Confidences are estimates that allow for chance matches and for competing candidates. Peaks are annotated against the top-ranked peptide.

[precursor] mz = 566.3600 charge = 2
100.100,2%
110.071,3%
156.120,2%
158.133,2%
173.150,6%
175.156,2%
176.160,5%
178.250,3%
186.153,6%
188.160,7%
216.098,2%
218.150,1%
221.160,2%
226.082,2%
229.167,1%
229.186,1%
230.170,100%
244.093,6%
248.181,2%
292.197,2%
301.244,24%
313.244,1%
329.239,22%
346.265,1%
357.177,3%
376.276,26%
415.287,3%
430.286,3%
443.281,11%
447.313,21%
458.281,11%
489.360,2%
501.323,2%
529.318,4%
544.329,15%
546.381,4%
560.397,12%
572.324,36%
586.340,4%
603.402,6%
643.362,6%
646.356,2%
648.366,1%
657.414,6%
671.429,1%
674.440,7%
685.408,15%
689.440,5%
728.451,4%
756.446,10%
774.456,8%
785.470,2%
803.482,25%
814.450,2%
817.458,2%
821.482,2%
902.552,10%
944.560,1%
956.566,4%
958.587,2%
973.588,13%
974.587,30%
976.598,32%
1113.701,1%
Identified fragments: 376.28 [y1 +K(tmt)] | 489.36 [y2 +L] | 546.38 [y3 +G] | 603.40 [y4 +G] | 674.44 [y5 +A] | 803.48 [y6 +E] | 329.24 [b1 +(tmt)-V] | 458.28 [b2 +E] | 529.32 [b3 +A] | 586.34 [b4 +G] | 643.36 [b5 +G] | 756.45 [b6 +L] | 657.41 [y5-NH3] | 785.47 [y6-H2O] | 301.24 [a1] | 430.29 [a2] | 501.32 [a3] | 728.45 [a6] | 230.17 [intact tag]
Best hit: (tmt)-VEAGGLK(tmt) (prob. 99%)
Theoretical neutral mass: 1130.7065 Da; Precursor error: -0.9 ppm; Bonds covered: 6 of 6; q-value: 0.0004; Organism: Homo sapiens; Precursor neutral mass: 1130.705 Da; Order taken from the database: none

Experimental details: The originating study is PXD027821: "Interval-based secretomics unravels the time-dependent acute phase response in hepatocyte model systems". Sample origin: Homo sapiens. Experimental condition: material: secretome (cell culture supernatant). Proteins were cut into peptides with trypsin. These spectra were measured on Q Exactive.